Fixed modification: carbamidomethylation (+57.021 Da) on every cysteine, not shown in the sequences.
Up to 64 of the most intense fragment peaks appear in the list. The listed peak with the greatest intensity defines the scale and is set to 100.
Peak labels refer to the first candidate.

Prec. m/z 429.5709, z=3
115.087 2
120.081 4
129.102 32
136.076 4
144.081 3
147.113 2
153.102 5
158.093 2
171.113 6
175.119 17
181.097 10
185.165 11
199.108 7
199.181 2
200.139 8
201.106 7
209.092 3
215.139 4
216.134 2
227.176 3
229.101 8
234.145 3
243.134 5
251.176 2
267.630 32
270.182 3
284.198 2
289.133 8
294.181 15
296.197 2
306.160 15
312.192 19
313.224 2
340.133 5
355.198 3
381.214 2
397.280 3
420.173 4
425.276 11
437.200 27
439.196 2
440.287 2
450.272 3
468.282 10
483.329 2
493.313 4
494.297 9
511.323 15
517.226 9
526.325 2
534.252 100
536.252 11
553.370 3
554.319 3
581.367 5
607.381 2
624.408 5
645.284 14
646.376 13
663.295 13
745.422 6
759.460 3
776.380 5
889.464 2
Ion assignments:
- 175.119: y1
- 306.160: y2
- 437.200: y3
- 534.252: y4
- 267.630: y4++
- 663.295: y5
- 776.380: y6
- 889.464: y7
- 200.139: b2
- 511.323: b5
- 624.408: b6
- 158.093: y1-NH3
- 289.133: y2-NH3
- 420.173: y3-NH3
- 517.226: y4-NH3
- 645.284: y5-H2O
- 381.214: b4-NH3
- 493.313: b5-H2O
- 494.297: b5-NH3
- 607.381: b6-NH3
- 483.329: a5
- 171.113: internal PT-CO
- 181.097: internal PT-H2O
- 199.108: internal PT
- 199.181: internal LL-CO
- 201.106: internal PM-CO
- 215.139: internal TL
- 227.176: internal LL
- 229.101: internal PM
- 243.134: internal LE
- 294.181: internal PTL-H2O
- 312.192: internal PTL
- 425.276: internal PTLL
- 440.287: internal KPTL
- 554.319: internal PTLLE
First choice: AKPTLLEPMMR (prob. 95%)
PTMs: none
Molecular formula: C56H99N15O15S2
Intensity explained: 72%
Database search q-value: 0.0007
Precursor neutral mass: 1285.691 Da
Order taken from the database: A1-K2, P3-T4

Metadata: Peptides were produced with trypsin as the protease. MS instrument: Orbitrap Exploris 480 | fragmentation: HCD.